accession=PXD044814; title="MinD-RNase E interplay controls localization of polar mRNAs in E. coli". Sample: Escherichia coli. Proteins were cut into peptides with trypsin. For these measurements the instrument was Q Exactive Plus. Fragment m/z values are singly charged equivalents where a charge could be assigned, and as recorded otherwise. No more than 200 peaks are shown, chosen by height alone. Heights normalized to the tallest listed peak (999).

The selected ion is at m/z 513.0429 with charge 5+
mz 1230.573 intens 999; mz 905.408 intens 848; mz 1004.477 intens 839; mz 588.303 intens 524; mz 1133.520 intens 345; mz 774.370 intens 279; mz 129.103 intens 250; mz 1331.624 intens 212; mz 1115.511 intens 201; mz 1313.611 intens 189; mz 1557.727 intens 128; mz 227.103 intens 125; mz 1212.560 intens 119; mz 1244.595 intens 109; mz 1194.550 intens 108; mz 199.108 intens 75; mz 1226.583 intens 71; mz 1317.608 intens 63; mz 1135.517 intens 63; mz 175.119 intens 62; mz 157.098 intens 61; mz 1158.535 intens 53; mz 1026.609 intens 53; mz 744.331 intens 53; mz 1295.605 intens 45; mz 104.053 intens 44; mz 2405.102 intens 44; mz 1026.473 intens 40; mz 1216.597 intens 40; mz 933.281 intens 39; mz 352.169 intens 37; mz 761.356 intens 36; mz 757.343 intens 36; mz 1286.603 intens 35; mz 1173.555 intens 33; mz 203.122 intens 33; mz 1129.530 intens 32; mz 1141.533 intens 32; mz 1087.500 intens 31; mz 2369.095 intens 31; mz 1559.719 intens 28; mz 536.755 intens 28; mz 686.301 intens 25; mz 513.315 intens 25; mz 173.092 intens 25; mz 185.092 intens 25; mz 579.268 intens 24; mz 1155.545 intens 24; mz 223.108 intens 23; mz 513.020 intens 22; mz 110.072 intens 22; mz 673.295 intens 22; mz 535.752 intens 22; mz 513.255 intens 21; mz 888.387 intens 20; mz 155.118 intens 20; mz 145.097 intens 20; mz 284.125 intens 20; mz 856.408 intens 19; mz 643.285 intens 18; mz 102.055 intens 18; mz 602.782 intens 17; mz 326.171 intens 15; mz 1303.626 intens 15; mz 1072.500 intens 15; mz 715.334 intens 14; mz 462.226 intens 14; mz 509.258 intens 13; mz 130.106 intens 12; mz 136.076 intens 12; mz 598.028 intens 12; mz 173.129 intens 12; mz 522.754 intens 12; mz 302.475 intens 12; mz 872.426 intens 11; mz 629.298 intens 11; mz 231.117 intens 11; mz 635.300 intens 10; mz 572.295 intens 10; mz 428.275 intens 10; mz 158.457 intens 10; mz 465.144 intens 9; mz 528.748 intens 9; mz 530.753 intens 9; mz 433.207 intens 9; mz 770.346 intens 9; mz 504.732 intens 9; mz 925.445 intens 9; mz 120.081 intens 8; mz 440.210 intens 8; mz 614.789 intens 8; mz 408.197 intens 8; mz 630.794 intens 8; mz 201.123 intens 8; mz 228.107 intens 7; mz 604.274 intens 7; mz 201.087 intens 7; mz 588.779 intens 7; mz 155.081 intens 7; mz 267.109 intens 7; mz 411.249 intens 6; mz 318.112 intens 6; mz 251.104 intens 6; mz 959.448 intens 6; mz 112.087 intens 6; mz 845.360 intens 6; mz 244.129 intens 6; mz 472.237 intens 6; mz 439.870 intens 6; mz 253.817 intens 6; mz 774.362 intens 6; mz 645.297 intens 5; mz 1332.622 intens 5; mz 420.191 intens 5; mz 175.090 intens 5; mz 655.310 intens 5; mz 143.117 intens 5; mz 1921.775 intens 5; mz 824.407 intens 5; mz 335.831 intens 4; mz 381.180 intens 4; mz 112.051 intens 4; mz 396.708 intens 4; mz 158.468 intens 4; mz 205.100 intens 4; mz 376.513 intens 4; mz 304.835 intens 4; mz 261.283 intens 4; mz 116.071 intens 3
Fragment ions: 175.119 is y1 +R | 428.275 is y3 +PR | 588.303 is y4 +C(cam) | 352.169 is y5 2+ +D | 774.370 is y6 +A | 905.408 is y7 +M | 302.475 is y7 3+ | 1004.477 is y8 +V | 1133.520 is y9 +E | 1230.573 is y10 +P | 1317.608 is y11 +S | 439.870 is y11 3+ | 2405.102 is y21 | 157.098 is b2 +GV | 244.129 is b3 +S | 673.295 is b6 +YHE | 744.331 is b7 +A | 872.426 is b8 +K | 472.237 is b9 2+ +A | 1072.500 is b10 +E | 536.755 is b10 2+ | 1173.555 is b11 +T | 1244.595 is b12 +A | 1331.624 is b13 +S | 1557.727 is b15 +PE | 411.249 is y3-NH3 | 686.301 is y5-NH3 | 757.343 is y6-NH3 | 888.387 is y7-NH3 | 1115.511 is y9-H2O | 1212.560 is y10-H2O | 1194.550 is y21-NH3 2+ | 1155.545 is b11-H2O | 1226.583 is b12-H2O | 1313.611 is b13-H2O | 129.103 is a2 | 645.297 is a6 | 1216.597 is a12 | 1303.626 is a13 | 145.097 is internal-TA-CO | 155.081 is internal-TA-H2O | 173.092 is internal-TA | 185.092 is internal-SP | 199.108 is internal-PE-CO | 201.087 is internal-EA | 203.122 is internal-VM-CO | 223.108 is internal-SY-CO | 227.103 is internal-PE | 231.117 is internal-VM | 251.104 is internal-SY | 267.109 is internal-HE | 318.112 is internal-MAD | 326.171 is internal-PEV | 102.055 is Imm-E | 104.053 is Imm-M | 110.072 is Imm-H | 112.087 is Imm-R-NH3 | 136.076 is Imm-Y | 130.106 is a2 iso1 | 228.107 is internal-PE iso1 | 1332.622 is b13 iso1
Candidate sequences:
* GVSYHEAKAETASPEVMADC(cam)PRR [0.99]
PTMs: carbamidomethylation on C20 | Calculated monoisotopic mass: 2560.1799 Da | Share of listed intensity explained: 86% | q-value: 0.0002 | From protein: Quinoprotein glucose dehydrogenase (gcd, P15877)